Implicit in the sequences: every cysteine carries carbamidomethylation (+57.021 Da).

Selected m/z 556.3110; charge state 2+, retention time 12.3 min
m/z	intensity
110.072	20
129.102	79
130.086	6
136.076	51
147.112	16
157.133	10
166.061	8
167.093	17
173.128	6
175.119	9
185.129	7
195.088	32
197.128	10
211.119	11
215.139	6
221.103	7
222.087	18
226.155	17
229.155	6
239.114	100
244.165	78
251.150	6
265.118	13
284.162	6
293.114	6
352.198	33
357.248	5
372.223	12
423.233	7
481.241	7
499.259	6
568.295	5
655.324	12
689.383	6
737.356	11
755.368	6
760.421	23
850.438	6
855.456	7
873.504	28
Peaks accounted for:
  147.112 y1
  244.165 y2
  357.248 y3
  689.383 y7
  760.421 y8
  873.504 y9
  239.114 b2
  352.198 b3
  423.233 b4
  755.368 b8
  129.102 y1-H2O
  130.086 y1-NH3
  226.155 y2-H2O
  221.103 b2-H2O
  737.356 b8-H2O
  850.438 b9-H2O
  211.119 a2
  157.133 LA-CO internal
  185.129 LA internal
  251.150 HL internal
  110.072 imm H
Leading candidate: THLATSGSLPK
Chance of being right: 99%
Next best: -
Theoretical neutral mass: 1110.6033 Da; Precursor error: +3.7 ppm; Cleavages seen: 6 of 10; Precursor neutral mass: 1110.607 Da; Specificity: one end was not made by the enzyme

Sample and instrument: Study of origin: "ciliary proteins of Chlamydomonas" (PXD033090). The sample was prepared from Chlamydomonas reinhardtii. The sample: strain: 21gr (CC-1690, mt+); genotype: wild type; material: cilia. Cleaved with trypsin. Precursors were fragmented using HCD; instrument: Q Exactive HF.